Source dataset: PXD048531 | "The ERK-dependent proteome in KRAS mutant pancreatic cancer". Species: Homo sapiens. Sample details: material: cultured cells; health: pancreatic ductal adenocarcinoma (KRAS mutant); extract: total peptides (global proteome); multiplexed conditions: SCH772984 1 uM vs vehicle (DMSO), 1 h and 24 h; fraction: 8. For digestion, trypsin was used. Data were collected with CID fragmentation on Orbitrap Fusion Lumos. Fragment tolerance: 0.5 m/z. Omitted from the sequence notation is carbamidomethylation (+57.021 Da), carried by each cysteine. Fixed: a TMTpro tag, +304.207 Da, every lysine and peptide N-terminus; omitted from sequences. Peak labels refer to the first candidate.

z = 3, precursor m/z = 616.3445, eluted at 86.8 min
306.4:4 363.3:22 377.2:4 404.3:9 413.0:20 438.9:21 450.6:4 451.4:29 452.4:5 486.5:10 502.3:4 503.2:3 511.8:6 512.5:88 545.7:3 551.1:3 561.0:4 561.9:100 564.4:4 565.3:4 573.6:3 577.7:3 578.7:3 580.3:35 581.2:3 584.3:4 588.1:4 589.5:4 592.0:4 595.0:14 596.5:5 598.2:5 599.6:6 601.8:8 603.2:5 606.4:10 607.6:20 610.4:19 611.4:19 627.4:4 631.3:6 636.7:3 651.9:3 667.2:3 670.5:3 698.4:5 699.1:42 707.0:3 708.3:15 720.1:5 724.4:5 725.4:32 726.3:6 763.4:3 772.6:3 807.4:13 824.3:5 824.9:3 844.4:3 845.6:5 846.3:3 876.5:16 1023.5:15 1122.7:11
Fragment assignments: 363.3 [y3++], 413.0 [y4++], 438.9 [b5++], 451.4 [y1], 452.4 [y1 iso1], 486.5 [y5++], 512.5 [b6++], 561.9 [b7++], 606.4 [a3], 607.6 [y7++], 699.1 [b9++], 708.3 [y3-NH3], 725.4 [y3], 726.3 [y3 iso1], 763.4 [b4], 807.4 [y4-NH3], 876.5 [b5], 1023.5 [b6], 1122.7 [b7]
Rank 1: TVEELFVNCK
P(correct): 0.99
Not ruled out: n/a
Mods: only the fixed ones
Calculated mass: 1846.0156 Da
Mass error: -2.1 ppm
Share of listed intensity explained: 65%
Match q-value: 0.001
Protein match: Activating signal cointegrator 1 complex subunit 3 (ASCC3, Q8N3C0)
Protein positions: 1630-1639
Taxon: Homo sapiens
Measured neutral mass: 1846.012 Da
Order not fixed by the main ion series: T1-E3, N8-C9